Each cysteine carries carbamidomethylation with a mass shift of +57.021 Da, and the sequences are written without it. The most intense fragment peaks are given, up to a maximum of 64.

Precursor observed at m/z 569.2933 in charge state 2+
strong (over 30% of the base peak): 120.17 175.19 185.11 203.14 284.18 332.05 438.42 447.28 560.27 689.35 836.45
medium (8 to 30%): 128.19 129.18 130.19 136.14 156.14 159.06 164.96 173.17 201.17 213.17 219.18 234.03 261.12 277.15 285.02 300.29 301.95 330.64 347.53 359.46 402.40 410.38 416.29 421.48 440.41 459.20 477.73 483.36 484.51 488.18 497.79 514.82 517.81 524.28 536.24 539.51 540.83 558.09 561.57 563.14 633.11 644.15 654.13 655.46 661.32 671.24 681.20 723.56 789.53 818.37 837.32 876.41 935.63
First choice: TTVFEIDAGGK
Estimated confidence: high
Close rivals: none in contention
Modified residues: none
Chemical formula: C50H80N12O18
Precursor mass error: +0.6 ppm
Bond coverage: 6 of 10
Protein match: Large ribosomal subunit protein bL25 (rplY, A9W5L4)
Position in protein: 61-71
Protein's organism: Methylorubrum extorquens
Precursor neutral mass: 1136.572 Da
Order taken from the database: E5-I6, G9-K11
Assignments: Imm-F 120.17, a2 175.19, b2-H2O 185.11, b2 203.14, y3 261.12, b3-H2O 284.18, y4 332.05, y5 447.28, y7 689.35, y8 836.45, y8 iso1 837.32, y9 935.63

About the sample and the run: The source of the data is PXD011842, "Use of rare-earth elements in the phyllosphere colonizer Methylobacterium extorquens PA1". The sample material stems from Methylorubrum extorquens PA1. Sample details: strain: PA1; material: bacterial cells; setting: in planta (Arabidopsis thaliana phyllosphere). Digestion enzyme: trypsin. Acquired on Orbitrap Fusion with HCD. MS2 resolution: low (0.5 m/z tolerance).